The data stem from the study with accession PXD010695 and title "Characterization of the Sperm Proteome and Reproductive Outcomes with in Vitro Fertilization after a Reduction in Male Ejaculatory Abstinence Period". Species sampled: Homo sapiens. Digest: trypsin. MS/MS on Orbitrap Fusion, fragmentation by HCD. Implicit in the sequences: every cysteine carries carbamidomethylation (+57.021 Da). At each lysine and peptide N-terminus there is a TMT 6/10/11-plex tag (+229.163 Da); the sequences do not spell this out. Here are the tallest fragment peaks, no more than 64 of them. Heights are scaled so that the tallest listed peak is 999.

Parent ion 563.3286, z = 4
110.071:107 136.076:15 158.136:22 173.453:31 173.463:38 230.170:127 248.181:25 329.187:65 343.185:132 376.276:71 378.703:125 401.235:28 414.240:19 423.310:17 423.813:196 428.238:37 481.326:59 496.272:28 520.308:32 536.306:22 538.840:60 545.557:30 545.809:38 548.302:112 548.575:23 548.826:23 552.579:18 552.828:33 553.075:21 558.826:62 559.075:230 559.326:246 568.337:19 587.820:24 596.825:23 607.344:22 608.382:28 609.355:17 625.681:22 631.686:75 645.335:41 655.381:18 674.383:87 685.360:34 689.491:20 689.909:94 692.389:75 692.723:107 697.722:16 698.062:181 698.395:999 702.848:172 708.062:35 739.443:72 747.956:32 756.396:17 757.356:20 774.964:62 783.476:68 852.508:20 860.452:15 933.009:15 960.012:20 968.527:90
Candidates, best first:
* GNFHAVYRDDLKK (confident)
Explained intensity: 51%; Bonds covered: 10 of 12; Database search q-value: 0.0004; Source protein: Protein S100-A8 (S100A8, P05109); Location: 24-36; Taxon: Homo sapiens; Precursor neutral mass: 2249.285 Da; Stretches of unproven order: Y7-R8, L11-K12
Fragment matches:
- precursor-NH3⁴⁺ isotope, 559.326
- precursor-NH3⁴⁺, 559.075
- y3²⁺, 423.813
- b10²⁺, 702.848
- b4²⁺, 343.185
- cleaved tag, 230.170
- b5²⁺, 378.703
- b3, 548.302
- imm(H), 110.071
- y7-NH3²⁺, 689.909
- y8-NH3²⁺, 739.443
- y1, 376.276
- y9²⁺, 783.476
- precursor-H2O⁴⁺, 558.826
- y9-NH3²⁺, 774.964
- y5²⁺, 538.840
- y4²⁺, 481.326
- b9²⁺, 645.335
- b6²⁺, 428.238
- b4, 685.360
- a3, 520.308
- y8²⁺, 747.956
- b2, 401.235
- y6-NH3²⁺, 608.382
- b8²⁺, 587.820
- b12³⁺, 625.681
- y10³⁺, 568.337
- y12³⁺, 655.381
- b5, 756.396
- imm(Y), 136.076